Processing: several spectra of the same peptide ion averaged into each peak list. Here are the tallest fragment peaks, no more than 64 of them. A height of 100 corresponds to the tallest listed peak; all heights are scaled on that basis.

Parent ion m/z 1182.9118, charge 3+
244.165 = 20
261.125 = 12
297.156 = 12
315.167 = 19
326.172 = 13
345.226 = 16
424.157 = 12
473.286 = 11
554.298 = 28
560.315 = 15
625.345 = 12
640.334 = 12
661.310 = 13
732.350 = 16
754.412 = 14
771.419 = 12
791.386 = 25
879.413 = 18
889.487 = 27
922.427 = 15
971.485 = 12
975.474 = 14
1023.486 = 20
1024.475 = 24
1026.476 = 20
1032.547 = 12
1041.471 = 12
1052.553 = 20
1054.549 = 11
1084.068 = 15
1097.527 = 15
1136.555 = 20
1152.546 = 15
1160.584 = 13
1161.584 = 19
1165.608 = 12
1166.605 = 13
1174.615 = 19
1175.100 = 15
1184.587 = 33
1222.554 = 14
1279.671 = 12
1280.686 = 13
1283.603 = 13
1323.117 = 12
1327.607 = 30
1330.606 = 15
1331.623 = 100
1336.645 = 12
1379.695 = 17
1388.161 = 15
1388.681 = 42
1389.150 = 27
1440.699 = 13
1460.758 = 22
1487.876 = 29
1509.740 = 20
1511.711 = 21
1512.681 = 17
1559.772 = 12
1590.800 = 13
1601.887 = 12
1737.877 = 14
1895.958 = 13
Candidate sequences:
1. VTN(deam)LTELLPGITHEQVC(cam)EAITEAFFAHYGER | 0.70
2. VTNLTELLPGITHEQ(deam)VC(cam)EAITEAFFAHYGER | 0.15
Same sequence; the site is what is uncertain.
From protein: Lipoate-protein ligase A (lplA, P32099)
Peak assignments, assuming the first: y5 = 661.310, y6 = 732.350, b7-H2O = 754.412, y7 = 879.413, y8 = 1026.476, y9 = 1097.527, b21-NH3++ = 1152.546, y23-NH3++ = 1323.117, y11 = 1327.607, y23++ = 1331.623, y24-NH3++ = 1379.695, y24++ = 1388.161, y24++ M+1 = 1388.681, y12 = 1440.699, y13 = 1511.711, y27++ = 1559.772

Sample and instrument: Sample from Escherichia coli. Fragmented by HCD.